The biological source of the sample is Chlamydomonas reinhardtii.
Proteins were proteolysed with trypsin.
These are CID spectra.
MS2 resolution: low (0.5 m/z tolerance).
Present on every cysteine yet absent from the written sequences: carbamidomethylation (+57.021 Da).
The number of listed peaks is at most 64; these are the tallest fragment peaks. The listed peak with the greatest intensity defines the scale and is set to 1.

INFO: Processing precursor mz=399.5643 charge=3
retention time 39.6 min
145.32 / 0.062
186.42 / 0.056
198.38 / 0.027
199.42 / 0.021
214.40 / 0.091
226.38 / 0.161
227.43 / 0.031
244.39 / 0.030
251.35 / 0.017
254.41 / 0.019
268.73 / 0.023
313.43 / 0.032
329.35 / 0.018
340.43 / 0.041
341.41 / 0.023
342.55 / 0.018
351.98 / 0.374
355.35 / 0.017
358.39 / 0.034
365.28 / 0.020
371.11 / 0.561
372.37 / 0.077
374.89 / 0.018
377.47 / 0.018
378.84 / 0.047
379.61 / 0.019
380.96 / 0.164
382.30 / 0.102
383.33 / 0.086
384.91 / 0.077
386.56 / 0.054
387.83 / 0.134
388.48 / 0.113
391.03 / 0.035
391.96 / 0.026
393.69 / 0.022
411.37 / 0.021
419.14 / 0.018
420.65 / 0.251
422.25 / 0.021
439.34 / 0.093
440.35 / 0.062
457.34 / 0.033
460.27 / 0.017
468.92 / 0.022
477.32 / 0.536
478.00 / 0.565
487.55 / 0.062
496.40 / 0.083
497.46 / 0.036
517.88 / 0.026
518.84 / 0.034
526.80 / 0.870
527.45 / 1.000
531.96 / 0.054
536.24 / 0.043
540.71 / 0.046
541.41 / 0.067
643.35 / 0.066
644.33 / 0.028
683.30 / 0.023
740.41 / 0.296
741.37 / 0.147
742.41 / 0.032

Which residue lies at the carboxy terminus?
Lysine, i.e. K.

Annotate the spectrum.
ion	m/z
y6++	371.11
y10+++	380.96
y7++	420.65
b5-H2O+	439.34
b5+	457.34
y8++	477.32
y4+	496.40
y4+ 13C	497.46
y9++	526.80
y5+	643.35
y5+ 13C	644.33
y6+	740.41
y6+ 13C	741.37

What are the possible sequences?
{"GSVNVPFVHLK": "secure"}

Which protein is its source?
Uncharacterized protein (CHLRE_13g573250v5, A8HSU1), residues 95 to 105.

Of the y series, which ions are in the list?
y4, y5, y6, y7, y8, y9 and y10.